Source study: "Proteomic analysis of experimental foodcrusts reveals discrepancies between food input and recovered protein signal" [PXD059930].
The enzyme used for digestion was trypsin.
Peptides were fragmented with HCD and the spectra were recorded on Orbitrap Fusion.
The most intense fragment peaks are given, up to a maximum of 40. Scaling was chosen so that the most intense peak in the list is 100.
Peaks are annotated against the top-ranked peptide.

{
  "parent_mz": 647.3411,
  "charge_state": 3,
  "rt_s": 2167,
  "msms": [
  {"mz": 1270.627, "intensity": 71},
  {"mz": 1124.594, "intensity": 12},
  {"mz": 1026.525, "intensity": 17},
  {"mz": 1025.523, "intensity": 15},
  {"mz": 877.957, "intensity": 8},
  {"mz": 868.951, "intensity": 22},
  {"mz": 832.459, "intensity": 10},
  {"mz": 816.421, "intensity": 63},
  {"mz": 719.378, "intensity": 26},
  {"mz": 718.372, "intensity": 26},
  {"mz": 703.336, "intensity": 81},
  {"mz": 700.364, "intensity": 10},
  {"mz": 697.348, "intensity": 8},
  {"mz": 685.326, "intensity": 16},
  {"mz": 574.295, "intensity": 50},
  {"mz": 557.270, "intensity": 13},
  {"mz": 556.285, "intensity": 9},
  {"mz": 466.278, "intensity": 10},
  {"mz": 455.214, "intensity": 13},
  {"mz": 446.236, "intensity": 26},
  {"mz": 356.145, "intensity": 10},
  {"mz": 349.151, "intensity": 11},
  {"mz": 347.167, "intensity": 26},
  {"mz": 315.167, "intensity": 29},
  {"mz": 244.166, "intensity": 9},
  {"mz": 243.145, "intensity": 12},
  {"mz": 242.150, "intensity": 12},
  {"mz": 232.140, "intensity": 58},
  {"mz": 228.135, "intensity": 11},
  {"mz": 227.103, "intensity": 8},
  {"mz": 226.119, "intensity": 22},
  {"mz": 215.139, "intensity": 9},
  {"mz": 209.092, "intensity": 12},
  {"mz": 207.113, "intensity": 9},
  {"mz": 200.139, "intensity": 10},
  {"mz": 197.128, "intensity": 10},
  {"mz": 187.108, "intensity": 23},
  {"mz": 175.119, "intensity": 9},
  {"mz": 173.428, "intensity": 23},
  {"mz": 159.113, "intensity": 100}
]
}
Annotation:
m/z 159.11: a(2)+
m/z 175.12: y(1)+
m/z 187.11: b(2)+
m/z 200.14: int VQ-CO
m/z 209.09: int PE-H2O
m/z 227.10: int PE
m/z 228.14: int VQ
m/z 232.14: y(2)+
m/z 242.15: int QL
m/z 243.15: int NK
m/z 315.17: b(3)+
m/z 347.17: y(3)+
m/z 356.15: int PEE
m/z 446.24: y(4)+
m/z 455.21: int PEEV
m/z 556.29: y(5)-H2O+
m/z 557.27: y(5)-NH3+
m/z 574.30: y(5)+
m/z 685.33: y(6)-H2O+
m/z 703.34: y(6)+
m/z 816.42: y(7)+
m/z 868.95: y(15)-NH3++
m/z 1025.52: b(9)+
m/z 1026.53: y(9)-H2O+
m/z 1124.59: b(10)+
m/z 1270.63: y(11)+
Peptide: SVQLNKPEEVIEQVDGR (0.99)
Modifications: none; Calculated mass: 1939.0011 Da; Bond coverage: 11 of 16; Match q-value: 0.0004; Protein match: La protein 1 (BVRB_2g031890, A0A0J8CWP6); Position in protein: 101-117; Taxon: Beta vulgaris; Measured neutral mass: 1939.001 Da; Order not shown by the fragments: S1-V2, L4-K6, P7-E9